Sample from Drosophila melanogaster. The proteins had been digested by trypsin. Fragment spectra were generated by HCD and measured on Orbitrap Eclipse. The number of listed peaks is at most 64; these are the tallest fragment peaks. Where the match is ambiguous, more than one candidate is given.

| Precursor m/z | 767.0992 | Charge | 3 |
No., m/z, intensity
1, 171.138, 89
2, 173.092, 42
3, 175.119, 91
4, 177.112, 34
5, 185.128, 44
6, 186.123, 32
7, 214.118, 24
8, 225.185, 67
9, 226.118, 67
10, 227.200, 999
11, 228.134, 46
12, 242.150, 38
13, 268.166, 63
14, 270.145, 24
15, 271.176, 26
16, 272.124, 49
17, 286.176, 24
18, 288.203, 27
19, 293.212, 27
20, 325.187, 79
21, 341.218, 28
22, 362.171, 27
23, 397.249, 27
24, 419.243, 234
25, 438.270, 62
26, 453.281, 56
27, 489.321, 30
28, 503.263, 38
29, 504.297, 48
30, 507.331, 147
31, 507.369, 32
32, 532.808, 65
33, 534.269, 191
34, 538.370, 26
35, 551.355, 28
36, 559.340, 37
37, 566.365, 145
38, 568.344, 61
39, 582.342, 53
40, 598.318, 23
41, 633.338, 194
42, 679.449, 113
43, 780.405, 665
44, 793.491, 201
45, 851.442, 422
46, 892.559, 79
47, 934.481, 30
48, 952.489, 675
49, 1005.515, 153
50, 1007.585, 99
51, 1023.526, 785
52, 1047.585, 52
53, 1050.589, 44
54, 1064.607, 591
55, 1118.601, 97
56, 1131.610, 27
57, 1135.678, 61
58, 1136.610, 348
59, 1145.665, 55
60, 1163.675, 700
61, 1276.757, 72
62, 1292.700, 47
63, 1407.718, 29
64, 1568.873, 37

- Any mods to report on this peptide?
  None to report.

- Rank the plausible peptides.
  KPNLILNVDGVIATAFVDMLR - 0.99

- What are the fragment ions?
  173.092 [internal-AT], 175.119 [y1], 185.128 [internal-IA], 186.123 [internal-NV-CO], 214.118 [internal-NV], 228.134 [internal-NL], 268.166 [internal-IAT-H2O], 271.176 [y2-NH3], 272.124 [internal-VDG], 286.176 [internal-IAT], 288.203 [y2], 325.187 [internal-PNL], 341.218 [internal-NLI], 362.171 [internal-FVD], 397.249 [b7++], 419.243 [y3], 438.270 [b8-NH3++], 453.281 [b4], 503.263 [y9-H2O++], 504.297 [b9++], 532.808 [b10++], 534.269 [y4], 538.370 [a5], 551.355 [internal-PNLIL], 566.365 [b5], 582.342 [b11++], 633.338 [y5], 679.449 [b6], 780.405 [y6], 793.491 [b7], 851.442 [y7], 892.559 [b8], 934.481 [y8-H2O], 952.489 [y8], 1005.515 [y9-H2O], 1007.585 [b9], 1023.526 [y9], 1047.585 [b10-NH3], 1064.607 [b10], 1118.601 [y10-H2O], 1135.678 [a11], 1136.610 [y10], 1145.665 [b11-H2O], 1163.675 [b11], 1276.757 [b12], 1292.700 [y12], 1407.718 [y13]